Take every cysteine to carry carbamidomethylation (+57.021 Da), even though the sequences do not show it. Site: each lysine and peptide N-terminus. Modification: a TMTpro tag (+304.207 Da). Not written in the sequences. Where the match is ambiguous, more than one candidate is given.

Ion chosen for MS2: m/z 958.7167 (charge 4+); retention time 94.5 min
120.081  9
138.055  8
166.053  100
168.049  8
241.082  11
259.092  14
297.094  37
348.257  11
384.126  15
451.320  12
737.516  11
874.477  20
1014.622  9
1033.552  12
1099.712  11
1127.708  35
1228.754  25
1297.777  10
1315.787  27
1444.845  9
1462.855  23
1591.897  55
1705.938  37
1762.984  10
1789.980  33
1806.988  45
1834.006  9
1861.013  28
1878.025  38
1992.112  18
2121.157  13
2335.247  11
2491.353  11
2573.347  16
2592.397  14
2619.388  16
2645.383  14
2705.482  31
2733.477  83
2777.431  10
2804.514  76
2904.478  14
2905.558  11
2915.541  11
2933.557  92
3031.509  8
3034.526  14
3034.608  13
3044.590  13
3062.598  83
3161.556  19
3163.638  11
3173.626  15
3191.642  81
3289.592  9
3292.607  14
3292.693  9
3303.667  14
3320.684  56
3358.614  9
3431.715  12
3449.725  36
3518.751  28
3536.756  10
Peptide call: KYGGITSFENTAIEVDREIAEEEEESMM(ox)
Assignment confidence: moderate
Competing matches: KYGGITSFENTAIEVDREIAEEEEESM(ox)M, very weak
Too few site-determining ions to place the modification firmly.
Protein's organism: Rattus norvegicus
Observed mass: 3830.838 Da
Matched peaks for the first candidate: F immonium at 120.081 | y1 at 166.053 | internal EE-H2O at 241.082 | internal EE at 259.092 | y2 at 297.094 | y3 at 384.126 | b1 at 737.516 | b4 at 1014.622 | a5 at 1099.712 | b5 at 1127.708 | b6 at 1228.754 | b7-H2O at 1297.777 | b7 at 1315.787 | b8-H2O at 1444.845 | b8 at 1462.855 | b9 at 1591.897 | b10 at 1705.938 | b11 at 1806.988 | b12-NH3 at 1861.013 | b12 at 1878.025 | b18 at 2619.388 | b21-NH3 at 2915.541 | b22-NH3 at 3044.590 | b23-NH3 at 3173.626 | b25-NH3 at 3431.715 | b26-NH3 at 3518.751

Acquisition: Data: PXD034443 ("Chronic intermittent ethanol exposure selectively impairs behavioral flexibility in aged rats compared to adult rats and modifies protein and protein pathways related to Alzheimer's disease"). The sample derives from Rattus norvegicus. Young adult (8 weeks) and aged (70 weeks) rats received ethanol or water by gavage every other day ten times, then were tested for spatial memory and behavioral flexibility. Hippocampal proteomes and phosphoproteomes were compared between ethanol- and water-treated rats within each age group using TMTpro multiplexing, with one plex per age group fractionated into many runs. Conditions of this sample: material: hippocampus; time: aged (70 weeks old at start); tmt mix: ethanol gavage and water gavage rats; fraction: 21. Digestion of the proteins employed trypsin. Measurements were performed with Q Exactive HF as the instrument.